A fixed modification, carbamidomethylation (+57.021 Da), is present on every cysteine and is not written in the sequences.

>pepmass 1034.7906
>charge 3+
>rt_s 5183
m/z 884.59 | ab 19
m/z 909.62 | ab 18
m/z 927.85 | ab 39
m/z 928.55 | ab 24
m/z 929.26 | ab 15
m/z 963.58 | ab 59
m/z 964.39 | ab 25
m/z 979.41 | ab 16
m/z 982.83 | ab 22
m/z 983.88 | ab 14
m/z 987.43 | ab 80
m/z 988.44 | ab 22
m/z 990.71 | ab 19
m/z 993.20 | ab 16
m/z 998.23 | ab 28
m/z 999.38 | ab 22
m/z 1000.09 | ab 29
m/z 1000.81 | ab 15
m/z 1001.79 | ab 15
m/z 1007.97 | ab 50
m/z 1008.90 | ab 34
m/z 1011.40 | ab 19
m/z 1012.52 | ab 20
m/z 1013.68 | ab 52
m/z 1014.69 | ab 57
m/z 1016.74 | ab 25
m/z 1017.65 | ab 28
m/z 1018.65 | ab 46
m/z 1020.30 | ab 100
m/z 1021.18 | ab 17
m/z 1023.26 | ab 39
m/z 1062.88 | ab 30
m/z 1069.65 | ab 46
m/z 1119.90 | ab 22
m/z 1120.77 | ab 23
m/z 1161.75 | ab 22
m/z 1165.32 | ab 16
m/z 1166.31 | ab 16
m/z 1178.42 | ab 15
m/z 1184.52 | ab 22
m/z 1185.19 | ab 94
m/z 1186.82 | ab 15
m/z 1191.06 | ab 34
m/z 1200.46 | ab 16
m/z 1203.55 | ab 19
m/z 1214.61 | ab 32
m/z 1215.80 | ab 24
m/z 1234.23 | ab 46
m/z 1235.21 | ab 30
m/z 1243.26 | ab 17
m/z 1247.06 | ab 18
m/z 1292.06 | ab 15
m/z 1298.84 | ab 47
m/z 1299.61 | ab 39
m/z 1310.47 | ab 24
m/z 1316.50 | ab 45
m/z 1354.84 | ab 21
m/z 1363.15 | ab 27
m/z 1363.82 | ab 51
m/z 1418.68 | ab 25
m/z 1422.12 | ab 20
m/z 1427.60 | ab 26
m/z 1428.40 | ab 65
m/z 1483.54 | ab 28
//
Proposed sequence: M(ox)TEEEVETVLAGHEDSN(deam)GCINYEAFLK
Est. probability: 0.90
Modifications: oxidation on M1 and deamidation on N17
Monoisotopic mass: 3101.3482 Da
Intensity explained: 26%
Bonds covered: 12 of 26
Protein: Myosin light chain 6B (Myl6b, Q8CI43)
Location: 176-202
Species: Mus musculus
Observed mass: 3101.350 Da
What each peak is:
884.59	y7
1214.61	y10
927.85	y16++
963.58	y17++
1020.30	y18++
1069.65	y19++
1184.52	y21++
1234.23	y22++
1298.84	y23++
1363.15	y24++
1427.60	y25++
1422.12	b25++
1215.80	y10 iso1

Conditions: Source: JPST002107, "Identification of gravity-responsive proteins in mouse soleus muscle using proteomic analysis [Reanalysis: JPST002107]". The sample analysed here came from Mus musculus. Sample conditions: strain: C57BL/6J; material: soleus muscle; treatment: hypergravity. Digestion protease: trypsin. The peptides were measured on LTQ Orbitrap Elite. Low-resolution MS/MS; allow 0.5 m/z on fragment masses.